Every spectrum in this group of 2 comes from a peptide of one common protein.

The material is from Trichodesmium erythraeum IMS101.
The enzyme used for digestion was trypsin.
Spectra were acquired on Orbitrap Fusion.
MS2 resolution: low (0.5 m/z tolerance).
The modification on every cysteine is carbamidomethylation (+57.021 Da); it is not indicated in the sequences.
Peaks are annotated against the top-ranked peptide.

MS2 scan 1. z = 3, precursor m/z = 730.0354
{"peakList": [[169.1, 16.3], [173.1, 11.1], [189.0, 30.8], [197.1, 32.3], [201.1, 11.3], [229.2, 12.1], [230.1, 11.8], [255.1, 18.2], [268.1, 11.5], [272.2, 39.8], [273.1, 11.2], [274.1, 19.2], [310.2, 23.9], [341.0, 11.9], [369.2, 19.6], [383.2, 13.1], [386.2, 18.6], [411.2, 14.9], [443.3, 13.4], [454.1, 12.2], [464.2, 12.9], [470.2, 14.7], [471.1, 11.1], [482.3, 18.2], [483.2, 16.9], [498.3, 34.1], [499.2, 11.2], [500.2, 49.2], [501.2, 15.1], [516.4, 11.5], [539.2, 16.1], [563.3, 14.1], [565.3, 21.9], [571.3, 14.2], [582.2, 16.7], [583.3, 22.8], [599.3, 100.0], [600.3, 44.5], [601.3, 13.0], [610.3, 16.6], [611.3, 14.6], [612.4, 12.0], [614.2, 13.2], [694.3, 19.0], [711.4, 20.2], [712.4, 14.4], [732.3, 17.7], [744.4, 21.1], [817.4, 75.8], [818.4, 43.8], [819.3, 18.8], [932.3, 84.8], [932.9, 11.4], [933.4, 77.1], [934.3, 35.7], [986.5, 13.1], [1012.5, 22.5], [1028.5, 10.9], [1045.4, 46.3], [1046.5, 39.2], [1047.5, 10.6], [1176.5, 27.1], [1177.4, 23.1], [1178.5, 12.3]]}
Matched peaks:
189.0: b2
255.1: y2-NH3
272.2: y2
274.1: a3
369.2: y3-NH3
386.2: y3
470.2: a5
498.3: b5
499.2: b5 isotope
500.2: y4
501.2: y4 isotope
563.3: b11-H2O^2
582.2: y5-NH3
583.3: a6
599.3: y5
600.3: y5 isotope
694.3: b7-H2O or y12-H2O^2
817.4: y7
818.4: y7 isotope
932.3: y8
1012.5: b10
1028.5: y9-NH3
1045.4: y9
1046.5: y9 isotope
1176.5: y10
1177.4: y10 isotope
Rank 1: MGIPVITATQMLDSMVNNPR 99%

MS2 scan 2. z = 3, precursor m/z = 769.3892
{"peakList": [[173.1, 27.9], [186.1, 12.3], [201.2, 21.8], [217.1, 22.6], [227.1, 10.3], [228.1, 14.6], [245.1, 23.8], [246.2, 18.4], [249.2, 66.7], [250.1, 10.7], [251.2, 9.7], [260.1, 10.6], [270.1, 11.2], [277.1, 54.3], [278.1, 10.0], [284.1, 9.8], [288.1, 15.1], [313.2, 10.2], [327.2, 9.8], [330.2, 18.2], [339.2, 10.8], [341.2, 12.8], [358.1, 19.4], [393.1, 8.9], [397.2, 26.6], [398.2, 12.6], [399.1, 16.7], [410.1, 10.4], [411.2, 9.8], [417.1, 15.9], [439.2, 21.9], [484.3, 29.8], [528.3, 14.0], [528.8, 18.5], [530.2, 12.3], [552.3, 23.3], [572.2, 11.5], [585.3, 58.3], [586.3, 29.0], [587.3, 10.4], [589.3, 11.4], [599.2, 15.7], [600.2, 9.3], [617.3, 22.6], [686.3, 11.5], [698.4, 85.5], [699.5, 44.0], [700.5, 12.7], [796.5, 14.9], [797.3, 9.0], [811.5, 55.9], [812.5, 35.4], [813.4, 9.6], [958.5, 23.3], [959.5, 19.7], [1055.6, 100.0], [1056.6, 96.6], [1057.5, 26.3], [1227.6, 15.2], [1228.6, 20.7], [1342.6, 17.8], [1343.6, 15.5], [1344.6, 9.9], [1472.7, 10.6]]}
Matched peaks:
249.2: a2
260.1: y2
277.1: b2
397.2: y3
410.1: y11^3
417.1: b4-H2O
484.3: y4
528.3: y9^2
585.3: y5
586.3: y5 isotope
617.3: b6-H2O or b12-H2O^2
698.4: y6
699.5: y6 isotope
811.5: y7
812.5: y7 isotope
958.5: y8
1055.6: y9
1227.6: y11
1342.6: y12
1343.6: y12 isotope
Rank 1: FETGSISLEDGDPFILTSHLK 99%

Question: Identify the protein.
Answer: Pyruvate kinase (Tery_2926, Q110I2).

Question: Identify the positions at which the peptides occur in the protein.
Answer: FETGSISLEDGDPFILTSHLK (83-103), MGIPVITATQMLDSMVNNPR (275-294).

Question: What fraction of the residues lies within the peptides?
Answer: Coverage = 41/587 residues = 7%.